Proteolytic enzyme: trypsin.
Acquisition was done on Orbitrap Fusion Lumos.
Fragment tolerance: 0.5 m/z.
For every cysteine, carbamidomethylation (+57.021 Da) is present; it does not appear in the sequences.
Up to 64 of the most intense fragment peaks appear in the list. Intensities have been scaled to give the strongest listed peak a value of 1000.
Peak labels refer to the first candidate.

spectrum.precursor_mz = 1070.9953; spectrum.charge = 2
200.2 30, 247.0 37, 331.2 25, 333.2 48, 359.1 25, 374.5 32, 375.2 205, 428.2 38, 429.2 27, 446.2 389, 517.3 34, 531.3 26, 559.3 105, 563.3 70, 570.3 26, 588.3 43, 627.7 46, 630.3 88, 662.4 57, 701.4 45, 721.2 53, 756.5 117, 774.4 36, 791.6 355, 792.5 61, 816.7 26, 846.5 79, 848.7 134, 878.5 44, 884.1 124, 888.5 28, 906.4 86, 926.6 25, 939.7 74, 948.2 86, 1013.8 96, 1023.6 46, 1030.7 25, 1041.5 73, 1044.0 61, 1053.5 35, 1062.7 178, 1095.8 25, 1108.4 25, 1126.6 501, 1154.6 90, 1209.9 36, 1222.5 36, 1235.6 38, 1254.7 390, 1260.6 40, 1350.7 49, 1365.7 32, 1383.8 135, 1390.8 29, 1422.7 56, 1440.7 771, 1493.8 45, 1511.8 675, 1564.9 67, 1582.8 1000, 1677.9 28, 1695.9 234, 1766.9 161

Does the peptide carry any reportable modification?
No, there is none to report.

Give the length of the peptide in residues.
The peptide has 20 residues.

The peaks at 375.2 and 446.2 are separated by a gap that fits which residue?
Observed 71.0, residue mass 71.0, matched to alanine (A).

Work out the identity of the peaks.
247.0 -> b2, 333.2 -> y3, 375.2 -> b3, 428.2 -> b4-H2O, 446.2 -> b4, 531.3 -> a5, 559.3 -> b5, 563.3 -> y5, 630.3 -> b6, 662.4 -> y6, 701.4 -> b7, 756.5 -> y14++, 774.4 -> y7-NH3, 791.6 -> y7, 792.5 -> y7 M+1, 848.7 -> y16++, 884.1 -> y17++, 888.5 -> y8-H2O, 906.4 -> y8, 948.2 -> y18++, 1013.8 -> y19++, 1126.6 -> y10, 1235.6 -> b12, 1254.7 -> y11, 1350.7 -> b13, 1365.7 -> y12-H2O, 1383.8 -> y12, 1422.7 -> y13-H2O, 1440.7 -> y13, 1493.8 -> y14-H2O, 1511.8 -> y14, 1564.9 -> y15-H2O, 1582.8 -> y15, 1677.9 -> y16-H2O, 1695.9 -> y16, 1766.9 -> y17

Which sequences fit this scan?
DMQAIAAGEKGYDEVTEASR, probability 99%

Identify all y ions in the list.
y3, y5, y6, y7, y8, y10, y11, y12, y13, y14, y15, y16, y17, y18 and y19.

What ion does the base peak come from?
m/z 1582.8 is labelled y15, which refers to the last 15 residues (AAGEKGYDEVTEASR), charge 1+.

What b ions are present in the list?
b2, b3, b4, b5, b6, b7, b12 and b13.